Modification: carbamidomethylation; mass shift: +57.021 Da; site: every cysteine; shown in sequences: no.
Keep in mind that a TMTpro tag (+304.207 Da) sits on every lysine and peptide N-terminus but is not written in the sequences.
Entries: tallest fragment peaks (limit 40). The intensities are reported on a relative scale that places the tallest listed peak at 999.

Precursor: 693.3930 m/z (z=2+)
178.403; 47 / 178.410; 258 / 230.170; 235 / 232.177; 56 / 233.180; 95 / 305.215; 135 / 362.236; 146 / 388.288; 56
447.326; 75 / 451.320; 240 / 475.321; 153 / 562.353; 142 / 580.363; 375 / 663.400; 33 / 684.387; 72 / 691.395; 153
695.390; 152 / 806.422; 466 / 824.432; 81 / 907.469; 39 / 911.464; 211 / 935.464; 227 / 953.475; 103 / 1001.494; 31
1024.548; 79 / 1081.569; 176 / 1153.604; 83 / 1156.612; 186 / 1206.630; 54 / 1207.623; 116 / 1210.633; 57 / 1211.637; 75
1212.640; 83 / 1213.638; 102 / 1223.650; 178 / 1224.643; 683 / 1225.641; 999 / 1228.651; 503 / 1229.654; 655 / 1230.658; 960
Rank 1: GLSEDEK, probability 0.99
Modifications: only the fixed ones; Chemical formula: C47[13C]14H102N10[15N]4O21; Backbone bonds with an ion: 6 of 6
Marked peaks:
178.403; 47 <unassigned> / 178.410; 258 <unassigned> / 230.170; 235 <unassigned> / 232.177; 56 <unassigned> / 233.180; 95 <unassigned> / 305.215; 135 <tag ion> / 362.236; 146 <b1+> / 388.288; 56 <unassigned>
447.326; 75 <a2+> / 451.320; 240 <y1+> / 475.321; 153 <b2+> / 562.353; 142 <b3+> / 580.363; 375 <y2+> / 663.400; 33 <a4+> / 684.387; 72 <parent-H2O++> / 691.395; 153 <b4+>
695.390; 152 <y3+> / 806.422; 466 <b5+> / 824.432; 81 <y4+> / 907.469; 39 <a6+> / 911.464; 211 <y5+> / 935.464; 227 <b6+> / 953.475; 103 <unassigned> / 1001.494; 31 <unassigned>
1024.548; 79 <y6+> / 1081.569; 176 <unassigned> / 1153.604; 83 <unassigned> / 1156.612; 186 <unassigned> / 1206.630; 54 <unassigned> / 1207.623; 116 <unassigned> / 1210.633; 57 <unassigned> / 1211.637; 75 <unassigned>
1212.640; 83 <unassigned> / 1213.638; 102 <unassigned> / 1223.650; 178 <unassigned> / 1224.643; 683 <unassigned> / 1225.641; 999 <unassigned> / 1228.651; 503 <unassigned> / 1229.654; 655 <unassigned> / 1230.658; 960 <unassigned>

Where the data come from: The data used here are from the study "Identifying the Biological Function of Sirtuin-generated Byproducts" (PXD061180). The sample was taken from Homo sapiens. Sample conditions: strain: HCT116; material: cell lysate; extract: soluble fraction after 48-58 °C heat gradient; multiplexed treatments: water control, O-acetyl-ADP-ribose, ADP-ribose, nicotinamide, NAD, AMP (1 mM each). Proteolysis: trypsin. The instrument was Orbitrap Fusion Lumos, and the fragmentation method was HCD.